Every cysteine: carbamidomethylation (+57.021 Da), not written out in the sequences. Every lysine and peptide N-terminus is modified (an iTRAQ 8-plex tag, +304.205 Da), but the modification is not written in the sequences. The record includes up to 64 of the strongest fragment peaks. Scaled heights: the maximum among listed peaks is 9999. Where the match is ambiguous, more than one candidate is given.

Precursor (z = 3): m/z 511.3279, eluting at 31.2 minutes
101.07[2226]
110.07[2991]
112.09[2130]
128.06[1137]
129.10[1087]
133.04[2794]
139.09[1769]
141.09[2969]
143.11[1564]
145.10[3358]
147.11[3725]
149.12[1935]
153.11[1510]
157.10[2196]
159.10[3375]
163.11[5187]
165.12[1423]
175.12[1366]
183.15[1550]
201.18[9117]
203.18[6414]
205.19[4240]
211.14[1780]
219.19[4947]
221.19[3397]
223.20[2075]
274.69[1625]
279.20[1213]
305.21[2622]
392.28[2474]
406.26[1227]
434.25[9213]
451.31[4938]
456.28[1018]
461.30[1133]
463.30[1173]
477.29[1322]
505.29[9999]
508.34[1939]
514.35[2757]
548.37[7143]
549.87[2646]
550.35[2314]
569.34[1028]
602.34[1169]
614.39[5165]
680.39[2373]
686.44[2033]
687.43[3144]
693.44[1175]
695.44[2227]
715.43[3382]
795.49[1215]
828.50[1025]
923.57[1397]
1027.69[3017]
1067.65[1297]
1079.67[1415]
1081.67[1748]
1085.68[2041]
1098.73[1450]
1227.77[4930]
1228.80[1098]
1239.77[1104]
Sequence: EAPLLRPK
Assignment confidence: near certain, 99%
Modifications: only the fixed ones
Formula: C56[13C]14H122N18[15N]2O17
Monoisotopic mass: 1530.9707 Da
Matched intensity: 35%
Neutral mass: 1530.962 Da
Assigned peaks: 451.31 [y_1], 548.37 [y_2], 274.69 [y_2^2], 1027.69 [y_6], 514.35 [y_6^2], 1098.73 [y_7], 549.87 [y_7^2], 434.25 [b_1], 505.29 [b_2], 602.34 [b_3], 715.43 [b_4], 828.50 [b_5], 1081.67 [b_7], 687.43 [y_3-NH3], 406.26 [a_1], 477.29 [a_2], 112.09 [imm R-NH3], 305.21 [tag ion]

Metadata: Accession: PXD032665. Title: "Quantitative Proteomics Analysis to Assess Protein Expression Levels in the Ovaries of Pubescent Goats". The sample comes from Capra hircus. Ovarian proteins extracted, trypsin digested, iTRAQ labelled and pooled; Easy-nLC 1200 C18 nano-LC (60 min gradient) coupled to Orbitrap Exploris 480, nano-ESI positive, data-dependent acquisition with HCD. Sample details: strain: Anhui white goat; material: ovary; itraq mix: prepubertal and pubertal ovaries. Protease: trypsin.